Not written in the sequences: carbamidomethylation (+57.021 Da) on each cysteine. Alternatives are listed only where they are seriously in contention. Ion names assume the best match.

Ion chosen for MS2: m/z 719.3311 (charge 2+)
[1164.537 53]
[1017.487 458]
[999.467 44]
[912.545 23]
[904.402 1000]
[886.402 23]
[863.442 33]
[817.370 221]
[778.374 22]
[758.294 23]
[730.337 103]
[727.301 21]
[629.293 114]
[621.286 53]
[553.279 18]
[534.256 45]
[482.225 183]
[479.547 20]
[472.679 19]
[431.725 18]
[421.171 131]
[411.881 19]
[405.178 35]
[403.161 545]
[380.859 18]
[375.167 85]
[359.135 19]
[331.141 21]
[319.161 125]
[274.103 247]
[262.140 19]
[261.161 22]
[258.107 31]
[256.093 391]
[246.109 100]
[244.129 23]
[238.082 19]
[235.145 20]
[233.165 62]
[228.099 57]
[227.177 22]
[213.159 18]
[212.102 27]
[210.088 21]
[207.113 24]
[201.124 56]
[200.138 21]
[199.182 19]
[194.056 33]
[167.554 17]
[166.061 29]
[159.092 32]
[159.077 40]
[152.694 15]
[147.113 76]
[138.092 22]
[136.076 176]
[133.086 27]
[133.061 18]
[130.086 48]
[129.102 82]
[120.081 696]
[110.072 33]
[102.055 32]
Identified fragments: a1 102.055; F immonium 120.081; y1-H2O 129.102; y1-NH3 130.086; Y immonium 136.076; y1 147.113; a2 159.077; int(IS) 201.124; int(FI-CO) 233.165; y2-H2O 244.129; a3 246.109; b3-H2O 256.093; int(FI) 261.161; y2 262.140; b3 274.103; y3 319.161; b4-H2O 403.161; b4 421.171; y4 482.225; b5 534.256; b6 621.286; y5 629.293; y6 730.337; y7 817.370; y8-H2O 886.402; y8 904.402; y9-H2O 999.467; y9 1017.487
Best candidate: (+27.99)-TGSFISSTFYGDK
Match probability: 45%
Alternatives: TGS(+27.99)FISSTFYGDK, probability 40%
The peaks do not settle the modification site.
Protein match: Predicted pyrophosphatase or phosphodiesterase, AlkP superfamily (SAMN05444388_102662, A0A1M5JRF8)
Measured neutral mass: 1436.648 Da

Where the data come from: Sample origin: Flavobacterium johnsoniae. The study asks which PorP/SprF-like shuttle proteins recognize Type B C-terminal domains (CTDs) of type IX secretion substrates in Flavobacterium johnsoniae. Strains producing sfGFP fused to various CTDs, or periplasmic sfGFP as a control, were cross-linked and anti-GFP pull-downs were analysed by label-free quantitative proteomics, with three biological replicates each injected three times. Conditions of this sample: strain: CJ1827 (streptomycin-resistant derivative of ATCC 17061); material: cell lysate; medium: Casitone Yeast Extract (CYE); extract: anti-GFP co-immunoprecipitation after DSSO cross-linking. Proteins were cut into peptides with trypsin. Spectrometer: Q Exactive Plus. These are deconvoluted peaks, so an ion of higher charge, the precursor included, can appear at its 1+ m/z.